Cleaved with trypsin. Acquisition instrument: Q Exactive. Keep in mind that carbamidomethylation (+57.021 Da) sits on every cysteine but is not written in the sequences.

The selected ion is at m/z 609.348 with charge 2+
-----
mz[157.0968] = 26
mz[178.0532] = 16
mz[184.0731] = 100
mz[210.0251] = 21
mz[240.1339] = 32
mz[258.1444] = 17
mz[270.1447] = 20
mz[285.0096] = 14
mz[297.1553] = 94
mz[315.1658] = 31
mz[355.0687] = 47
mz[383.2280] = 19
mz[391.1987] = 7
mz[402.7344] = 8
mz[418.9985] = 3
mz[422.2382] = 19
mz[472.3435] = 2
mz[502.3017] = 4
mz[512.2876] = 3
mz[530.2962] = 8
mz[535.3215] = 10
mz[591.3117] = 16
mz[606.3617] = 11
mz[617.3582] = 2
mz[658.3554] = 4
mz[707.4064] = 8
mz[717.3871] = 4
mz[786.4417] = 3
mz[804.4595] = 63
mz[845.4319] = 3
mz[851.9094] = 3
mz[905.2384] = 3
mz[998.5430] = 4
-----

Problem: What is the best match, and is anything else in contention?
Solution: (+43.01)-LTGVPTALFQK
Assignment confidence: 90%

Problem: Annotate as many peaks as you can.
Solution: 297.16 b3-H2O+ | 804.46 y7+ | 240.13 b2-H2O+ | 315.17 b3+ | 157.10 b1+ | 270.14 internal PTA | 422.24 y3+ | 383.23 internal PTAL | 258.14 b2+ | 606.36 y5+ | 535.32 y4+ | 707.41 y6+ | 402.73 y7++ | 530.30 internal PTALF | 658.36 internal PTALFQ | 786.44 y7-H2O+

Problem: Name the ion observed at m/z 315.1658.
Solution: m/z 315.1658: b3+, the first 3 residues (LTG), charge 1+.